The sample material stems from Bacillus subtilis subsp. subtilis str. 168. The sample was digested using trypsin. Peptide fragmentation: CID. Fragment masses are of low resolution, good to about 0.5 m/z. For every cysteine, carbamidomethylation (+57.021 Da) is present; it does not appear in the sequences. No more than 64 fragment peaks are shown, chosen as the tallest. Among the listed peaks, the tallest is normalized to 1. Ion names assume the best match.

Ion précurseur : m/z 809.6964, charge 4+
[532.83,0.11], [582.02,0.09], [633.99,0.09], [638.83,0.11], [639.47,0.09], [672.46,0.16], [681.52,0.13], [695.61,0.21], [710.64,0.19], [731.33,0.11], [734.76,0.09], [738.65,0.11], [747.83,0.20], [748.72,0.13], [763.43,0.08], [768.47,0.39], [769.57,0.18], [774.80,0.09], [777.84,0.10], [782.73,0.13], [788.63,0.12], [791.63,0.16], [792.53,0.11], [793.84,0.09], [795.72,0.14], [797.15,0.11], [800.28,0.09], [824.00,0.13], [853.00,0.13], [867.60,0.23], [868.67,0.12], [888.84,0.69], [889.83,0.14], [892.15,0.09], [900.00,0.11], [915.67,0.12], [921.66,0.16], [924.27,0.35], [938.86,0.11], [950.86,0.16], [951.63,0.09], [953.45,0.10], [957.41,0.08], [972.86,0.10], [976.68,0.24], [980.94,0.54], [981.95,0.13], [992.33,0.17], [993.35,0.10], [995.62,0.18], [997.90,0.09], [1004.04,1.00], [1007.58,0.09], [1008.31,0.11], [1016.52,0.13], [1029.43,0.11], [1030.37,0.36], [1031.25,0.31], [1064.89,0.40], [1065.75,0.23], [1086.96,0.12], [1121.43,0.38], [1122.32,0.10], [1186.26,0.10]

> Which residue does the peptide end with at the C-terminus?
K (lysine).

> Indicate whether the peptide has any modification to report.
No, none to report.

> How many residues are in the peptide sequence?
29 residues.

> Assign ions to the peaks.
681.52 is y5, 731.33 is b14^2, 768.47 is y6, 769.57 is y6 13C, 867.60 is y7, 868.67 is y7 13C, 888.84 is y15^2, 924.27 is y16^2, 972.86 is b18^2, 980.94 is y17^2, 995.62 is y8, 1004.04 is y27^3, 1029.43 is b19^2, 1030.37 is y18^2, 1064.89 is b20^2, 1086.96 is y19^2, 1121.43 is b21^2, 1186.26 is y21^2

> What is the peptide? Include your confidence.
INPESPNIQAIVIAPTRELAIQVSEELYK
P(correct): 0.99

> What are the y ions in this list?
y5, y6, y7, y8, y15, y16, y17, y18, y19, y21 and y27.

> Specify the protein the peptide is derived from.
DEAD-box ATP-dependent RNA helicase CshA (cshA, P96614), residues 65 to 93.

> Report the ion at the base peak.
m/z 1004.04 = y27^3; the last 27 residues (PESPNIQAIVIAPTRELAIQVSEELYK), charge 3+.

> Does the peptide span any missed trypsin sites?
After R17; 1 in total.